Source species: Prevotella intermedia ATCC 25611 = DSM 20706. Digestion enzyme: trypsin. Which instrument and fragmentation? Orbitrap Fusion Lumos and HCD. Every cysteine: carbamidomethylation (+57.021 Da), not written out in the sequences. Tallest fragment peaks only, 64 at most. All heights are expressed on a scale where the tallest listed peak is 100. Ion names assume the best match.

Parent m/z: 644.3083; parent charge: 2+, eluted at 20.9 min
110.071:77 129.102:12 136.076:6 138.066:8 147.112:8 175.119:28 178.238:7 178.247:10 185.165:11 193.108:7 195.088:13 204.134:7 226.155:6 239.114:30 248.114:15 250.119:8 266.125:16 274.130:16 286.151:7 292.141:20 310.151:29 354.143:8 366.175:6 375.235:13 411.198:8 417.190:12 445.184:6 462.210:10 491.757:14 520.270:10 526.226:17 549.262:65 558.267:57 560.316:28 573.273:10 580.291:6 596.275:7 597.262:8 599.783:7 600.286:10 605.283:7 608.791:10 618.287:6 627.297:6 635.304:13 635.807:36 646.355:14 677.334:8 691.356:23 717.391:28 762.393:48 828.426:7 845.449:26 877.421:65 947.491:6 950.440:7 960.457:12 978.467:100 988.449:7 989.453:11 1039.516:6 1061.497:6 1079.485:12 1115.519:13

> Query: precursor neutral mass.
Mass (neutral) 1286.602 Da, computed as (m/z − 1.00728) × 2.

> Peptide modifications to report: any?
No modification to report.

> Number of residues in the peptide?
12 residues.

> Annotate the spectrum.
mz,ion
110.071,imm. H
175.119,y(1)
239.114,int. TH
286.151,y(2)-NH3
292.141,b(3)-H2O
310.151,b(3)
354.143,int. HTD
411.198,b(4)
526.226,b(5)
549.262,y(10)-H2O(2+)
558.267,y(10)(2+)
560.316,y(5)
597.262,b(6)
599.783,y(11)-H2O(2+)
600.286,y(11)-H2O(2+) M+1
608.791,y(11)(2+)
635.304,p-H2O(2+)
691.356,y(6)
762.393,y(7)
877.421,y(8)
960.457,y(9)-H2O
978.467,y(9)
1115.519,y(10)

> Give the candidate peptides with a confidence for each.
- ATHTDAMGSIQR	99%

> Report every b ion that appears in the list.
b3, b4, b5 and b6.